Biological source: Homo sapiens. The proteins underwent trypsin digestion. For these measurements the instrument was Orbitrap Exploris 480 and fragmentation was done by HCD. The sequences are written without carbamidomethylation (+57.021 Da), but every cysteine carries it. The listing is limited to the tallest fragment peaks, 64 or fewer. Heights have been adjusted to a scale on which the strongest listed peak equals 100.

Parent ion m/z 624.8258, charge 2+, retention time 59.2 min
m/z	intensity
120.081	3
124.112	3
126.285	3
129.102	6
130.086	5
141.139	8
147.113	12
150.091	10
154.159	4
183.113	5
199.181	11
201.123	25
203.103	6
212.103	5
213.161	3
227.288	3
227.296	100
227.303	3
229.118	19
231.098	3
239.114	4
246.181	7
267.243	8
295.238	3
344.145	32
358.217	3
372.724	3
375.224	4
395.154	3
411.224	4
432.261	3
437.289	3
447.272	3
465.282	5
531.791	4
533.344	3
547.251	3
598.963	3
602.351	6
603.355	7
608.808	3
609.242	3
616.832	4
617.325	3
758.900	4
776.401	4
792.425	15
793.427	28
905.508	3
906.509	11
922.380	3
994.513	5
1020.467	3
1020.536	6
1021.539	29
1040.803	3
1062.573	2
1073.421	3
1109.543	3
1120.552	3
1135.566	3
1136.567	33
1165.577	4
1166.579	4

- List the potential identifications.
  IDDIW(kyn)NLEVK - 90%

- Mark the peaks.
  147.11 y1 +K, 246.18 y2 +V, 375.22 y3 +E, 602.35 y5 +NL, 792.43 y6 +W(kyn), 905.51 y7 +I, 1020.54 y8 +D, 1135.57 y9 +D, 229.12 b2 +ID, 344.15 b3 +D, 129.10 y1-H2O, 130.09 y1-NH3, 201.12 a2, 547.25 W(kyn)NLE internal

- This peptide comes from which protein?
  Apolipoprotein B-100 (APOB, P04114), residues 3538 to 3547.

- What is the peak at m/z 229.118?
  The ion at m/z 229.118 is b2, corresponding to the first 2 residues (ID), charge 1+.